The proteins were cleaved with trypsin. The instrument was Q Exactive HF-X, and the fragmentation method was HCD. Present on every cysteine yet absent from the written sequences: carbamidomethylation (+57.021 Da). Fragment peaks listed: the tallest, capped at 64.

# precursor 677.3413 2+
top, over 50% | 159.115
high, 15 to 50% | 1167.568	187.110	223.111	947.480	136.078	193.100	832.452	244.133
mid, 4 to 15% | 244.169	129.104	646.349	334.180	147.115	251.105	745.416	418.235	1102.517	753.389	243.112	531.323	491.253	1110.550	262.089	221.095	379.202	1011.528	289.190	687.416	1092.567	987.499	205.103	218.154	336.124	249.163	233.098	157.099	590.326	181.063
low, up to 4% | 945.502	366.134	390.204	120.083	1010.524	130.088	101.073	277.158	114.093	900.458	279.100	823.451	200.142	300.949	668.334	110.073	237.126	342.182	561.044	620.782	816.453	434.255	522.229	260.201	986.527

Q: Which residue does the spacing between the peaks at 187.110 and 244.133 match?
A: A residue mass of 57.021, that of glycine (G), matches the observed gap of 57.023.

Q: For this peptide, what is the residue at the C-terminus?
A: Lysine (K)

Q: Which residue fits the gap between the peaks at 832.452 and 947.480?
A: With a residue mass of 115.027, aspartate (D) matches the gap of 115.028.

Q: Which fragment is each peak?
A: y1-H2O = 129.10; y1-NH3 = 130.09; imm(Y) = 136.08; y1 = 147.12; int VG = 157.10; a2 = 159.12; b2 = 187.11; int GY-CO = 193.10; y2-H2O = 200.14; y2 = 218.15; int GY = 221.10; b3 = 244.13; int YD-CO = 251.11; int YD = 279.10; y3 = 289.19; int GYD = 336.12; int YDS = 366.13; y4 = 418.24; b5 = 522.23; y5 = 531.32; y6 = 646.35; precursor-H2O²⁺ = 668.33; y7 = 745.42; y8 = 832.45; y9 = 947.48; y10 = 1110.55; y11 = 1167.57

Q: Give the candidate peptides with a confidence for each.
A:
1. SVGYDSVDIEAAK (prob. 99%)

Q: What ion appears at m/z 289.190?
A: That's y3 at m/z 289.190, in other words the last 3 residues (AAK), charge 1+.